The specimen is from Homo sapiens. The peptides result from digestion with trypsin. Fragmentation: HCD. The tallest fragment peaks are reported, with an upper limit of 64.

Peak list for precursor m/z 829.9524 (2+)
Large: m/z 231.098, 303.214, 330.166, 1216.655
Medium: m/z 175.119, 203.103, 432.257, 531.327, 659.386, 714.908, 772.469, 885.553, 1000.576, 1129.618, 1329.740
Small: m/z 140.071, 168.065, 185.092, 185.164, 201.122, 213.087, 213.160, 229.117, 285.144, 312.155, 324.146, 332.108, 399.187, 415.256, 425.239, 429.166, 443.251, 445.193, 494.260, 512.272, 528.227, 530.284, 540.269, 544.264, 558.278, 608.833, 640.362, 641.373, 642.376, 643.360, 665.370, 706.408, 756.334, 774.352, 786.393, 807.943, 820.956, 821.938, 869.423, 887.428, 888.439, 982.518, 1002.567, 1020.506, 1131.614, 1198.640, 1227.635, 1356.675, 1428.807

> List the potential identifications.
* TEVLSEDLLQVEKR - 99%

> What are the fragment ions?
* 231.098 = b2
* 330.166 = b3
* 303.214 = y2
* 1216.655 = y10
* 1000.576 = y8
* 885.553 = y7
* 432.257 = y3
* 659.386 = y5
* 772.469 = y6
* 175.119 = y1
* 531.327 = y4
* 203.103 = a2
* 714.908 = y12^2
* 1129.618 = y9
* 1329.740 = y11
* 665.370 = y11^2
* 443.251 = b4
* 774.352 = b7
* 608.833 = y10^2
* 869.423 = b8-H2O
* 415.256 = a4
* 530.284 = b5
* 756.334 = b7-H2O
* 641.373 = y5-H2O
* 982.518 = b9-H2O
* 512.272 = b5-H2O
* 312.155 = b3-H2O
* 445.193 = int(LSED)
* 425.239 = b4-H2O
* 185.164 = int(VL-CO)
* 1198.640 = y10-H2O
* 213.160 = int(VL)
* 1428.807 = y12
* 332.108 = int(SED)
* 887.428 = b8
* 229.117 = int(EV)
* 213.087 = b2-H2O
* 201.122 = int(LS)

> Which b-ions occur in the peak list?
b2, b3, b4, b5, b7 and b8.

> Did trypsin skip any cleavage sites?
1 missed: after K13.